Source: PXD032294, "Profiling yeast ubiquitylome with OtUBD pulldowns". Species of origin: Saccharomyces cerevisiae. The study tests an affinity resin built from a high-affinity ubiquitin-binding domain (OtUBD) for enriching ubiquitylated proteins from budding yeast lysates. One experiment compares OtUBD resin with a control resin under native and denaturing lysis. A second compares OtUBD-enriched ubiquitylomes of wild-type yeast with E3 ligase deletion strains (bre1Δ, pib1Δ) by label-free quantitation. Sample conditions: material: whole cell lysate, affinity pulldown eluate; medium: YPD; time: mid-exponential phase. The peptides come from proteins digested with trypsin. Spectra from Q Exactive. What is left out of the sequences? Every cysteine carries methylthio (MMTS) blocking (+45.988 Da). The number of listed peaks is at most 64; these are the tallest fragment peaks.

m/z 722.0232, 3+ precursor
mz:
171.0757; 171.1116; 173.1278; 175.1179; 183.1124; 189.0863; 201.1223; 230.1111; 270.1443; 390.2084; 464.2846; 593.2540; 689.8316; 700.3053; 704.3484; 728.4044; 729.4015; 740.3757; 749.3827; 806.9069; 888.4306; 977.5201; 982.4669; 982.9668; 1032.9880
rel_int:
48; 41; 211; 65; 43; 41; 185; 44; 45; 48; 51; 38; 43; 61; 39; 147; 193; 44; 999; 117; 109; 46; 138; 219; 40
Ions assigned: 171.0757 = TS-H2O internal, 173.1278 = a2, 175.1179 = y1, 183.1124 = b2-H2O, 189.0863 = TS internal, 201.1223 = b2, 270.1443 = b3-H2O, 740.3757 = y13-H2O^2, 749.3827 = y13^2, 888.4306 = y15^2, 982.4669 = y17^2, 982.9668 = y17^2 isotope, 1032.9880 = y18^2
First choice: VTSTYDPTTNYSSTTTLRR
P(correct): 90%
Modified residues: none
Molecular formula: C91H146N26O35
Monoisotopic mass: 2163.0444 Da
Precursor error: +1.6 ppm
Share of listed intensity explained: 72%
Backbone bonds with an ion: 5 of 18
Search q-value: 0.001
Protein: Phosphatidylinositol 4,5-bisphosphate 5-phosphatase INP54 (INP54, Q08227)
Neutral mass: 2163.048 Da
Stretches of unproven order: S3-T4, Y5-D6, P7-R18